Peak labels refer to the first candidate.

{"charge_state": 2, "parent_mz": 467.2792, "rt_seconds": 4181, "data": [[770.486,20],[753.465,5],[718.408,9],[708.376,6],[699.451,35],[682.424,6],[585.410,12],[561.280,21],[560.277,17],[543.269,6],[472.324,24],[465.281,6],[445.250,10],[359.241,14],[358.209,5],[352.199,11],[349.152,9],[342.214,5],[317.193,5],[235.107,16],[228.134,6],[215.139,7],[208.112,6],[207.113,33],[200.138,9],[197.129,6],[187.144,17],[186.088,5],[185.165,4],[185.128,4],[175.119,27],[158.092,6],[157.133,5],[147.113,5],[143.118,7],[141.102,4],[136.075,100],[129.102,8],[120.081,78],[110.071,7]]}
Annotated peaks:
mz,ion
175.119,y1 +R
359.241,y3 +AI
472.324,y4 +I
585.410,y5 +L
699.451,y6 +N
770.486,y7 +A
235.107,b2 +YA
349.152,b3 +N
158.092,y1-NH3
342.214,y3-NH3
682.424,y6-NH3
753.465,y7-NH3
207.113,a2
157.133,internal-IA-CO
185.128,internal-IA
186.088,internal-AN
200.138,internal-NL-CO
228.134,internal-NL
136.075,imm(Y)
Matches:
  YANLIAIR (prob. 99%)
PTMs: none
Chemical formula: C43H72N12O11
Precursor mass error: -0.5 ppm
Cleavages seen: 6 of 7
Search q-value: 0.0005
Cleavage: one end was not made by the enzyme

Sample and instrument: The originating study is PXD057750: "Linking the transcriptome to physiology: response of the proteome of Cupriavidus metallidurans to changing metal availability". The origin of the sample is Cupriavidus metallidurans CH34. Experimental condition: medium: Tris-buffered mineral salt medium with sodium gluconate. Peptides were produced with trypsin as the protease. Peptides were fragmented with HCD and the spectra were recorded on Orbitrap Exploris 480.